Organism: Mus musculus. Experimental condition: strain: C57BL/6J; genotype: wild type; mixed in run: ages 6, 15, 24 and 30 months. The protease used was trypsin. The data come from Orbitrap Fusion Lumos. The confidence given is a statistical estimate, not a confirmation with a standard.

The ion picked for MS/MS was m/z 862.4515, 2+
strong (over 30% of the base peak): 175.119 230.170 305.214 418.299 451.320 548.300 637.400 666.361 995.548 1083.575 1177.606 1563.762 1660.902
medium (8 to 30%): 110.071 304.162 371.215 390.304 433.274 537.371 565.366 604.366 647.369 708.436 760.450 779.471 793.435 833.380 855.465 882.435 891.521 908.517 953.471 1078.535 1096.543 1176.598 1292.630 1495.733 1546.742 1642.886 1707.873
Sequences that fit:
  (tmtpro)-QDVLNW(kyn)LNEER (confidence 0.85)
Theoretical neutral mass: 1722.8862 Da
Matched intensity: 19%
Bond coverage: 6 of 10
Source protein: Serine/threonine-protein phosphatase 6 regulatory subunit 3 (Ppp6r3, Q922D4)
Protein positions: 180-190
Neutral mass: 1722.888 Da
Fragment ions:
175.12 y1
304.16 y2
305.21 whole tag
433.27 b1
548.30 b2
647.37 b3
760.45 b4
833.38 y6-17
1176.60 y9